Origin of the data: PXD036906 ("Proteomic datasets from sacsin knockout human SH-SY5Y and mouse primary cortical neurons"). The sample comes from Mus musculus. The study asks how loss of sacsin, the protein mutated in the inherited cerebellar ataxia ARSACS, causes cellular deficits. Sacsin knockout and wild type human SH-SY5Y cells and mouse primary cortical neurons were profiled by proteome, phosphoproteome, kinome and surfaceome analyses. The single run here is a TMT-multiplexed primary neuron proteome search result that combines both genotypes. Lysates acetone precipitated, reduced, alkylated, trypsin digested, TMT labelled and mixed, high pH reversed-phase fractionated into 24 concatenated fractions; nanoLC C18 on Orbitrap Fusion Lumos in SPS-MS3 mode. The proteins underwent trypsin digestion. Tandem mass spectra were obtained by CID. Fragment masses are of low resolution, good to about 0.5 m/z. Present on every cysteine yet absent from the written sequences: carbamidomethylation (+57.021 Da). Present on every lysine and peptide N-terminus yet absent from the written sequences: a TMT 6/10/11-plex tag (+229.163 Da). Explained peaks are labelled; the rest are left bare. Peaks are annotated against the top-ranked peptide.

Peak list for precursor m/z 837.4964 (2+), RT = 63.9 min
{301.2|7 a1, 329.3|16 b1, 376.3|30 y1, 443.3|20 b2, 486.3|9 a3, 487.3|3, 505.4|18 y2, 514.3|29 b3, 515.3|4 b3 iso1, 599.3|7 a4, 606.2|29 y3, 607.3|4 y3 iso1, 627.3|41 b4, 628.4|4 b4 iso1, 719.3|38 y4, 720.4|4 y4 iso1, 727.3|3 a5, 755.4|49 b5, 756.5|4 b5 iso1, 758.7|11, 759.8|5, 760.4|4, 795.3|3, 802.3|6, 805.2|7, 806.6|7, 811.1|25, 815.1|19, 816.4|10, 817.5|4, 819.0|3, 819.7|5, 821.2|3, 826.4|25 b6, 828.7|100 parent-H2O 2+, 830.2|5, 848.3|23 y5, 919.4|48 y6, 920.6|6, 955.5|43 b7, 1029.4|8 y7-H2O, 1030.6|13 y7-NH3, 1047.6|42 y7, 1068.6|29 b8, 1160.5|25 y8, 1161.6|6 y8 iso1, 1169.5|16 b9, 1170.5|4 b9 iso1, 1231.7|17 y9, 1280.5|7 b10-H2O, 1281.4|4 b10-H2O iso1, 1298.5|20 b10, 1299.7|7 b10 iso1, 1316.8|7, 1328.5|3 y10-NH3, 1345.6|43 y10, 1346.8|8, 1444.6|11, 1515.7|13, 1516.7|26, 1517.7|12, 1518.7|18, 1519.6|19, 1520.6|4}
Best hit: VNALQAELTEK
Confidence: 99%
Mods: only the fixed ones
Calculated mass: 1672.9765 Da
Matched intensity: 77%
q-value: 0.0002
Protein's organism: Mus musculus
Neutral mass: 1672.978 Da
Order taken from the database: none